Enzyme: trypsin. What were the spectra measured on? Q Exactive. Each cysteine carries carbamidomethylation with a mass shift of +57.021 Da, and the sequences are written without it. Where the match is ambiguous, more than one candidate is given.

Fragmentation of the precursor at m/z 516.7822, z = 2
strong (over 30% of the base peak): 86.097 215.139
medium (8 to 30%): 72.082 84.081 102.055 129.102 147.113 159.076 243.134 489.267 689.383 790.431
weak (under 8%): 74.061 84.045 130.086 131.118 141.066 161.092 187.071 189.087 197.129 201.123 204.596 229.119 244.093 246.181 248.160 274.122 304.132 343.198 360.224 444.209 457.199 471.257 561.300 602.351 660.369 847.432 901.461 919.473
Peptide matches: {"LETSIENVK": "confident"}
Mods: none
Formula: C44H77N11O17
Calculated mass: 1031.5499 Da
Precursor mass error: -0.0 ppm
Explained intensity: 85%
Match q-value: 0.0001
Observed mass: 1031.550 Da
Order taken from the database: none
Ion assignments: imm V (72.082), imm T (74.061), imm E-H2O (84.045), imm K-NH3 (84.081), imm L/I (86.097), imm E (102.055), y1-H2O (129.102), y1-NH3 (130.086), y1 (147.113), internal-TS-CO (161.092), internal-TS (189.087), internal-SI (201.123), a2 (215.139), b2 (243.134), internal-EN (244.093), y2 (246.181), y3-NH3 (343.198), y3 (360.224), internal-SIEN (444.209), y4-H2O (471.257), y4 (489.267), y5 (602.351), y6 (689.383), y7 (790.431), y8-H2O (901.461), y8 (919.473)